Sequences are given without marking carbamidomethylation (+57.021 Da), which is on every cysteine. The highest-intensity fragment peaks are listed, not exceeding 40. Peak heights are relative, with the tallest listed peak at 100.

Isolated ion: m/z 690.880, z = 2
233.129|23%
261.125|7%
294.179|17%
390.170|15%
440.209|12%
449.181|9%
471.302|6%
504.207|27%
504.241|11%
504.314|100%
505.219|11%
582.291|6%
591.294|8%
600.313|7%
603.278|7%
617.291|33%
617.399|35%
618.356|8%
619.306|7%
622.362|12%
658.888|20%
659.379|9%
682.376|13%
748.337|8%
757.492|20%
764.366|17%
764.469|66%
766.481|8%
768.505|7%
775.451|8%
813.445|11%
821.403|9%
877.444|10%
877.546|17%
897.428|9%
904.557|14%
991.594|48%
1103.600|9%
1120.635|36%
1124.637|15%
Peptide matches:
1) M[+15.9949]LENIFLPLFK | firm
Mods: oxidation on M1
Molecular formula: C67H105N13O16S
Monoisotopic mass: 1379.7523 Da
Share of listed intensity explained: 71%
Protein's organism: Homo sapiens
Precursor neutral mass: 1379.745 Da
Peaks accounted for: 233.129 (a2) | 261.125 (b2) | 294.179 (y2) | 390.170 (b3) | 440.209 (b4-CH4SO) | 504.207 (b4) | 504.241 (internal ENIF) | 504.314 (y4) | 617.291 (b5) | 617.399 (y5) | 682.376 (prec-NH3^2+) | 764.366 (b6) | 764.469 (y6) | 813.445 (b7-CH4SO) | 877.444 (b7) | 877.546 (y7) | 991.594 (y8) | 1103.600 (y9-NH3) | 1120.635 (y9)

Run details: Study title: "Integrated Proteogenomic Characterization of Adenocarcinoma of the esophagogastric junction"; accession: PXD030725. The sample is from Homo sapiens. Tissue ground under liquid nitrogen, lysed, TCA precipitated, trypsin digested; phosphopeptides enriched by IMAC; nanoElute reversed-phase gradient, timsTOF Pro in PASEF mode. Conditions of this sample: material: esophagogastric junction tissue. For digestion, trypsin was used.